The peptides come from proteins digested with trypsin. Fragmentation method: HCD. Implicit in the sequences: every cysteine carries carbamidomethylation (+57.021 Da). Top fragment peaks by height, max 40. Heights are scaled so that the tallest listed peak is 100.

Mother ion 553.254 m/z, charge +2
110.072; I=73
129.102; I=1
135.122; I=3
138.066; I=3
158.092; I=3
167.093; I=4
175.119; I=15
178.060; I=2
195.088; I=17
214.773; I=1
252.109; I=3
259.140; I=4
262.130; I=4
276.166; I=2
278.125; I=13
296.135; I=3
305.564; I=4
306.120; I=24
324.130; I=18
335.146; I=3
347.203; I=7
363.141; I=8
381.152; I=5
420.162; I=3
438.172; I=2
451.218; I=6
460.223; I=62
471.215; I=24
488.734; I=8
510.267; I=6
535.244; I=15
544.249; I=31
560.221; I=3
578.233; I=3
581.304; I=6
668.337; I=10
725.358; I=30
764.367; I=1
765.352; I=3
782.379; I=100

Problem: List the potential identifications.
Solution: EGHGGSAYATR
Assignment confidence: very high, 99%
Alternative assignments: none close

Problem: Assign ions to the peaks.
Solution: {"imm. H": 110.072, "y(1)-NH3": 158.092, "int. GH-CO": 167.093, "y(1)": 175.119, "int. GH": 195.088, "int. GHG": 252.109, "y(2)-NH3": 259.140, "y(2)": 276.166, "a(3)": 296.135, "b(3)-H2O": 306.120, "b(3)": 324.130, "y(3)": 347.203, "b(4)-H2O": 363.141, "b(4)": 381.152, "b(5)-H2O": 420.162, "b(5)": 438.172, "y(9)-H2O^2": 451.218, "y(9)^2": 460.223, "y(10)^2": 488.734, "y(4)": 510.267, "precursor-H2O^2": 544.249, "b(7)-H2O": 578.233, "y(5)": 581.304, "y(6)": 668.337, "y(7)": 725.358, "y(8)-H2O": 764.367, "y(8)-NH3": 765.352, "y(8)": 782.379}

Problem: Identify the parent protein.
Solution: Matrix extracellular phosphoglycoprotein (Mepe, Q8K4L6), residues 244 to 254.

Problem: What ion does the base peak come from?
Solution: m/z 782.379 is y(8): the last 8 residues (GGSAYATR), charge 1+.

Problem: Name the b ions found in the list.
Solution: b3, b4 and b5.